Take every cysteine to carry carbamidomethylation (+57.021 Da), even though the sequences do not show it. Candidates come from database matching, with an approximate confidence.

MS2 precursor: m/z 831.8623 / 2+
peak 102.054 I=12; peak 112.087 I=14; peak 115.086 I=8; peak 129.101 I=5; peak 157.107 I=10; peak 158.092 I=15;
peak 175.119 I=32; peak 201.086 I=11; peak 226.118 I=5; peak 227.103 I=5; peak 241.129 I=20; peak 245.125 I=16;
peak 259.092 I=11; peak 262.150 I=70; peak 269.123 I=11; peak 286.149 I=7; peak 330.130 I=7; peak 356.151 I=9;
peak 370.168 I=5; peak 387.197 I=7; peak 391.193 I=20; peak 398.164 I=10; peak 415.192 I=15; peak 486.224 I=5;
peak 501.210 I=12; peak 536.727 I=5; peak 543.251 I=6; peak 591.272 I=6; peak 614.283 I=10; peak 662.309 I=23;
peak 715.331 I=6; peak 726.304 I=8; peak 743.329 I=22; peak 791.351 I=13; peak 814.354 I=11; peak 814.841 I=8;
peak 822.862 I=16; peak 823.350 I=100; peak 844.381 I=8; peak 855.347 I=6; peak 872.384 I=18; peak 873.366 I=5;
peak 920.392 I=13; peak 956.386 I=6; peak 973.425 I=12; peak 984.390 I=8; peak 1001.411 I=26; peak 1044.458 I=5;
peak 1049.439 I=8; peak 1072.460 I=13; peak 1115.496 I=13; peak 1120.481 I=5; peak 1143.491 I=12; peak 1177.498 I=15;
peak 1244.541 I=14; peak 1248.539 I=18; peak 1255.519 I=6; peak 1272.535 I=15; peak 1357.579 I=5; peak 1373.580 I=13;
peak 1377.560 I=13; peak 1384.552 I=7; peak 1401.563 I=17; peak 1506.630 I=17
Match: REEAGAEEEAAEESR
Confidence: firm, 99%
PTMs: none; Formula: C64H103N21O31; Matched intensity: 89%
Peak labels:
peak 102.054 I=12 "immonium E"; peak 112.087 I=14 "immonium R-NH3"; peak 115.086 I=8 "?"; peak 129.101 I=5 "?"; peak 157.107 I=10 "y_1-H2O+"; peak 158.092 I=15 "y_1-NH3+";
peak 175.119 I=32 "y_1+"; peak 201.086 I=11 "internal EA"; peak 226.118 I=5 "?"; peak 227.103 I=5 "?"; peak 241.129 I=20 "?"; peak 245.125 I=16 "y_2-NH3+";
peak 259.092 I=11 "internal EE"; peak 262.150 I=70 "y_2+"; peak 269.123 I=11 "b_2-NH3+"; peak 286.149 I=7 "b_2+"; peak 330.130 I=7 "internal EEA"; peak 356.151 I=9 "?";
peak 370.168 I=5 "?"; peak 387.197 I=7 "a_3+"; peak 391.193 I=20 "y_3+"; peak 398.164 I=10 "b_3-NH3+"; peak 415.192 I=15 "b_3+"; peak 486.224 I=5 "b_4+";
peak 501.210 I=12 "b_9++"; peak 536.727 I=5 "b_10++"; peak 543.251 I=6 "b_5+"; peak 591.272 I=6 "y_5+"; peak 614.283 I=10 "b_6+"; peak 662.309 I=23 "y_6+";
peak 715.331 I=6 "a_7+"; peak 726.304 I=8 "b_7-NH3+"; peak 743.329 I=22 "b_7+"; peak 791.351 I=13 "y_7+"; peak 814.354 I=11 "?"; peak 814.841 I=8 "?";
peak 822.862 I=16 "parent-H2O++"; peak 823.350 I=100 "parent-NH3++"; peak 844.381 I=8 "a_8+"; peak 855.347 I=6 "b_8-NH3+"; peak 872.384 I=18 "b_8+"; peak 873.366 I=5 "?";
peak 920.392 I=13 "y_8+"; peak 956.386 I=6 "?"; peak 973.425 I=12 "a_9+"; peak 984.390 I=8 "b_9-NH3+"; peak 1001.411 I=26 "b_9+"; peak 1044.458 I=5 "a_10+";
peak 1049.439 I=8 "y_9+"; peak 1072.460 I=13 "b_10+"; peak 1115.496 I=13 "a_11+"; peak 1120.481 I=5 "y_10+"; peak 1143.491 I=12 "b_11+"; peak 1177.498 I=15 "y_11+";
peak 1244.541 I=14 "a_12+"; peak 1248.539 I=18 "y_12+"; peak 1255.519 I=6 "b_12-NH3+"; peak 1272.535 I=15 "b_12+"; peak 1357.579 I=5 "?"; peak 1373.580 I=13 "a_13+";
peak 1377.560 I=13 "y_13+"; peak 1384.552 I=7 "b_13-NH3+"; peak 1401.563 I=17 "b_13+"; peak 1506.630 I=17 "y_14+"

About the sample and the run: The sample: run type: standard. Fragmentation = HCD. Material: synthetic peptides.